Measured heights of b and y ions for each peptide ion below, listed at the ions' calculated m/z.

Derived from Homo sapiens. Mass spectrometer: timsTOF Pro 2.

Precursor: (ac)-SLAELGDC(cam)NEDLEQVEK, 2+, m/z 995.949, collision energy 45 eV
- (243.13,0.67) b2+
- (276.16,1.00) y2+
- (375.22,0.44) y3+
- (503.28,0.59) y4+
- (632.33,0.72) y5+
- (745.41,0.49) y6+
- (888.38,0.47) b8+
- (989.48,0.29) y8+
- (1246.49,0.38) b11+
- (1359.57,0.39) b12+
- (1488.62,0.46) b13+
- (1616.67,0.30) b14+

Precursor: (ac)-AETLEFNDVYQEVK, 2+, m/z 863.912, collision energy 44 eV
- (243.10,0.42) b2+
- (344.15,0.10) b3+
- (375.22,0.50) y3+
- (457.23,0.64) b4+
- (503.28,0.27) y4+
- (586.27,1.00) b5+
- (666.35,0.47) y5+
- (733.34,0.38) b6+
- (765.41,0.45) y6+
- (880.44,0.15) y7+
- (962.41,0.27) b8+
- (994.48,0.75) y8+
- (1141.55,0.43) y9+
- (1270.59,0.36) y10+
- (1383.68,0.31) y11+
- (1484.73,0.20) y12+

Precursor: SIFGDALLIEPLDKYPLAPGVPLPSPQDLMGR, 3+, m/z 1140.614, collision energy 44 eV
- (348.19,0.36) b3+
- (363.18,0.19) y3+
- (408.71,0.03) y7++
- (476.26,0.30) y4+
- (500.75,0.22) y9++
- (520.24,0.21) b5+
- (591.28,0.25) b6+
- (591.29,0.22) y5+
- (605.82,0.46) y11++
- (655.35,0.50) y12++
- (704.36,0.19) b7+
- (719.35,0.15) y6+
- (732.39,0.48) y14++
- (756.92,0.25) b14++
- (767.91,0.36) y15++
- (816.40,0.25) y7+
- (817.45,0.21) b8+
- (824.45,0.32) y16++
- (838.45,0.22) b15++
- (872.97,0.18) y17++
- (886.98,0.34) b16++
- (903.44,0.21) y8+
- (930.53,0.32) b9+
- (943.52,0.27) b17++
- (979.04,0.54) b18++
- (1000.49,0.24) y9+
- (1027.56,0.24) b19++
- (1056.07,0.15) b20++
- (1059.57,0.14) b10+
- (1105.61,1.00) b21++
- (1113.57,0.18) y10+
- (1156.62,0.22) b11+
- (1181.14,0.30) y22++
- (1210.62,0.41) y11+
- (1210.68,0.06) b23++
- (1245.66,0.11) y23++
- (1302.20,0.21) y24++
- (1302.72,0.14) b25++
- (1366.71,0.10) y13+
- (1415.28,0.25) b27++
- (1463.77,0.22) y14+
- (1512.83,0.11) b14+
- (1594.85,0.15) b30++

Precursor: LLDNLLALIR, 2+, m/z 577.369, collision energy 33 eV
- (227.18,0.08) b2+
- (288.20,0.06) y2+
- (342.20,0.13) b3+
- (401.29,0.12) y3+
- (456.25,0.09) b4+
- (472.32,0.28) y4+
- (569.33,0.23) b5+
- (585.41,0.18) y5+
- (698.49,0.24) y6+
- (753.45,0.11) b7+
- (812.54,0.16) y7+
- (927.56,1.00) y8+
- (1040.65,0.14) y9+

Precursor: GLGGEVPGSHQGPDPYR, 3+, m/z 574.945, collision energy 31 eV
- (435.24,0.66) y3+
- (513.27,0.22) b6+
- (557.26,0.43) y10++
- (605.78,1.00) y11++
- (647.31,0.14) y5+
- (655.32,0.30) y12++
- (693.33,0.24) b15++
- (704.34,0.14) y6+
- (748.35,0.33) y14++
- (754.37,0.24) b9+
- (776.86,0.12) y15++
- (832.39,0.18) y7+
- (969.45,0.35) y8+
- (1056.49,0.17) y9+
- (1113.51,0.14) y10+
- (1210.56,0.21) y11+

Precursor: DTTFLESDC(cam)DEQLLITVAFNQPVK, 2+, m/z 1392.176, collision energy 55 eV
- (246.18,1.00) y2+
- (578.28,0.39) b5+
- (732.40,0.76) y6+
- (803.44,0.11) y7+
- (909.38,0.09) b8+
- (1003.56,0.64) y9+
- (1116.64,0.51) y10+
- (1229.73,0.55) y11+
- (1313.48,0.36) b11+

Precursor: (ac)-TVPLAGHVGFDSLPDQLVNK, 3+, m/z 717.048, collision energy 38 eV
- (568.79,0.31) b11++
- (612.31,0.25) b12++
- (638.33,0.51) y11++
- (716.38,0.08) y13++
- (717.37,1.00) b14++
- (718.39,0.44) b7+
- (813.42,0.52) y15++
- (848.94,0.32) y16++
- (1003.54,0.35) y19++
- (1136.57,0.15) b11+

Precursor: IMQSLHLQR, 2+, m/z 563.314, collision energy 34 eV
- (416.26,1.00) y3+
- (460.22,0.32) b4+
- (553.32,0.22) y4+
- (666.40,0.19) y5+
- (710.37,0.41) b6+
- (753.44,0.52) y6+
- (881.50,0.60) y7+
- (1012.54,0.93) y8+

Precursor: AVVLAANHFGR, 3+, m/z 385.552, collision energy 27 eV
- (351.18,0.63) y6++
- (379.21,1.00) y3+
- (386.70,0.65) y7++
- (443.24,0.49) y8++
- (516.27,0.80) y4+
- (525.34,0.06) b6+
- (630.31,0.48) y5+
- (701.35,0.99) y6+
- (772.38,0.88) y7+
- (885.47,0.82) y8+
- (984.54,0.35) y9+

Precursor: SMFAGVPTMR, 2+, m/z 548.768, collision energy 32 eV
- (219.08,0.28) b2+
- (306.16,0.10) y2+
- (366.15,0.15) b3+
- (407.21,0.13) y3+
- (437.19,0.14) b4+
- (494.21,0.10) b5+
- (504.26,0.94) y4+
- (603.33,0.14) y5+
- (660.35,1.00) y6+
- (731.39,0.73) y7+
- (878.46,0.46) y8+

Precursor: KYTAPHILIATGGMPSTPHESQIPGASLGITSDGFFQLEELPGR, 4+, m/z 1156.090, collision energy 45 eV
- (329.19,1.00) y3+
- (442.28,0.48) y4+
- (554.83,0.52) b10++
- (571.32,0.52) y5+
- (700.36,0.12) y6+
- (727.89,0.43) b14++
- (747.86,0.63) y13++
- (798.39,0.34) y14++
- (813.45,0.41) y7+
- (883.44,0.63) y16++
- (939.98,0.64) y17++
- (941.51,0.57) y8+
- (1088.57,0.52) y9+
- (1096.06,0.83) y21++
- (1152.60,0.63) y22++
- (1159.58,0.58) b22++
- (1216.13,0.39) b23++
- (1216.63,0.53) y23++
- (1235.64,0.53) y10+
- (1292.66,0.75) y11+
- (1372.20,0.31) b27++
- (1407.69,0.65) y12+
- (1454.78,0.22) b14+
- (1494.72,0.36) y13+
- (1513.79,0.53) b30++
- (1595.77,0.61) y14+

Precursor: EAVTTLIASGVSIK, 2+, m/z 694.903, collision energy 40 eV
- (201.09,0.23) b2+
- (260.20,0.34) y2+
- (300.16,0.10) b3+
- (347.23,0.31) y3+
- (401.20,0.15) b4+
- (446.30,0.25) y4+
- (502.25,0.26) b5+
- (503.32,0.42) y5+
- (590.35,0.35) y6+
- (615.33,0.59) b6+
- (661.39,0.79) y7+
- (728.42,0.39) b7+
- (774.47,0.76) y8+
- (799.46,0.26) b8+
- (887.56,1.00) y9+
- (988.60,0.26) y10+
- (1089.65,0.28) y11+
- (1188.72,0.28) y12+